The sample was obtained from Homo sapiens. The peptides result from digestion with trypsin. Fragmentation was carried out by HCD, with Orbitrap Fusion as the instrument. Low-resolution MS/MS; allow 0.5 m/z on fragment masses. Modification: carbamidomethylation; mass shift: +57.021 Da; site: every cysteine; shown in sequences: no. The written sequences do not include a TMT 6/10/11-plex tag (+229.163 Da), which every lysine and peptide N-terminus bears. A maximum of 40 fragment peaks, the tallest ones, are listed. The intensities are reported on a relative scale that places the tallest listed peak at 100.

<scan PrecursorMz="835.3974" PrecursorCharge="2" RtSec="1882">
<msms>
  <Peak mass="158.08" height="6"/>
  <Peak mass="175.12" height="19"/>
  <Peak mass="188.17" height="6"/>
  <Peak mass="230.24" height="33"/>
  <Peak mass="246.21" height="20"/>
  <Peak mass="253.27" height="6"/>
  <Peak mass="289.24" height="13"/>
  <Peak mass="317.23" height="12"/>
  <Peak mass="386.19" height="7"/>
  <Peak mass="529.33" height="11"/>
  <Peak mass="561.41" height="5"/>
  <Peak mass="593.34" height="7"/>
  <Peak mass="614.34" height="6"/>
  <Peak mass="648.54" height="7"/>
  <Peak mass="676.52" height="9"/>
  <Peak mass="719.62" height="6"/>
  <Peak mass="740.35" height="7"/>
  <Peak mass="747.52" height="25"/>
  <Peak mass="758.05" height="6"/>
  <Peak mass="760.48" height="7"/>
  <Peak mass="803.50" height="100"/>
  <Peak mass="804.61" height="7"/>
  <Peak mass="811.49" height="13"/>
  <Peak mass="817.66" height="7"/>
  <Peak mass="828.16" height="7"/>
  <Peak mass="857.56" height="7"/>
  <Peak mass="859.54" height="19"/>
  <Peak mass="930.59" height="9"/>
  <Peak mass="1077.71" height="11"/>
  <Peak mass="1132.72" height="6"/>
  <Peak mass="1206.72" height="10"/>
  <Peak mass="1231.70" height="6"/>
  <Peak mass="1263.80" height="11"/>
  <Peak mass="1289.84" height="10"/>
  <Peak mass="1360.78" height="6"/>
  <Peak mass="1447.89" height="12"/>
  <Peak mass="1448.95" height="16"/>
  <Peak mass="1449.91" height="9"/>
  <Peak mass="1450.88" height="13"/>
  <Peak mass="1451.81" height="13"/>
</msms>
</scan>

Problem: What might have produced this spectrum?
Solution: SM[Oxidation]EFAPCQVEAR
Confidence: 0.99

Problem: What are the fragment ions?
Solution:
* 158.08 = y(1)-NH3
* 175.12 = y(1)
* 246.21 = y(2)
* 289.24 = a(1)
* 317.23 = b(1)
* 593.34 = b(3)
* 740.35 = b(4)
* 811.49 = b(5)
* 859.54 = y(7)
* 930.59 = y(8)
* 1077.71 = y(9)
* 1206.72 = y(10)

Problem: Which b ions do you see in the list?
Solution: b1, b3, b4 and b5.

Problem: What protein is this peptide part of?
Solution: Nuclear pore membrane glycoprotein 210 (NUP210, Q8TEM1), residues 537 to 548.

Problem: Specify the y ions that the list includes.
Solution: y1, y2, y7, y8, y9 and y10.